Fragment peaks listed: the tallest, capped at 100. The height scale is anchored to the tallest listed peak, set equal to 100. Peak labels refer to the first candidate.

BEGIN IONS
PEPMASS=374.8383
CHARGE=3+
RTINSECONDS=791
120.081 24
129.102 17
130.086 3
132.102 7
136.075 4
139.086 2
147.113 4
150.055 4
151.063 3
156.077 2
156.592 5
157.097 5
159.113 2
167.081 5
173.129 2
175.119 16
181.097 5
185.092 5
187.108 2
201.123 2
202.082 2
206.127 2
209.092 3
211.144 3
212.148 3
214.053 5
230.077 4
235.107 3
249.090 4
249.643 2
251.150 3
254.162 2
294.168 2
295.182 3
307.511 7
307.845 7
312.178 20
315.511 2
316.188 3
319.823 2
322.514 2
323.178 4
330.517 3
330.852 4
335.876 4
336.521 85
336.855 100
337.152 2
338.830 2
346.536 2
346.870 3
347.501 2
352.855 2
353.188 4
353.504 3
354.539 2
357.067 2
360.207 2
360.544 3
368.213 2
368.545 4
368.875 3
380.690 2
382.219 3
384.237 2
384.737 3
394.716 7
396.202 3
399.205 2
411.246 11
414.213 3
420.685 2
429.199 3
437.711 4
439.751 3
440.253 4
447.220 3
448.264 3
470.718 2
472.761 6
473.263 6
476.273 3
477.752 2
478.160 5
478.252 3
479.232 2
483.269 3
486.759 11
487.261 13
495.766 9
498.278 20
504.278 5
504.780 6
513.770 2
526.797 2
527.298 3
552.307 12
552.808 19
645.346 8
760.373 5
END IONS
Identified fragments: 175.119 = y1 +R, 312.178 = y2 +H, 156.592 = y2²⁺, 411.246 = y3 +V, 206.127 = y3²⁺, 498.278 = y4 +S, 249.643 = y4²⁺, 645.346 = y5 +F, 323.178 = y5²⁺, 760.373 = y6 +D, 380.690 = y6²⁺, 437.711 = y7²⁺ +N, 249.090 = b2 +TM[Oxidation], 478.160 = b4 +ND, 294.168 = y2-H2O, 429.199 = y7-NH3²⁺, 185.092 = b2-CH4SO, 353.504 = parent-CH4SO³⁺, 120.081 = imm(F)
Putative peptide: TM[Oxidation]NDFSVHR, 99%
Mods: oxidation on M2 | Chemical formula: C46H71N15O16S | Calculated monoisotopic mass: 1121.4924 Da | Organism: Homo sapiens

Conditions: Species sampled: Homo sapiens. Conditions of this sample: strain: LP-1; material: cell line MHC class I immunopeptides; extract: sequential acetonitrile elution (mix). The experiment did not involve protease digestion of the sample. Tandem mass spectra were obtained on Q Exactive by means of HCD fragmentation.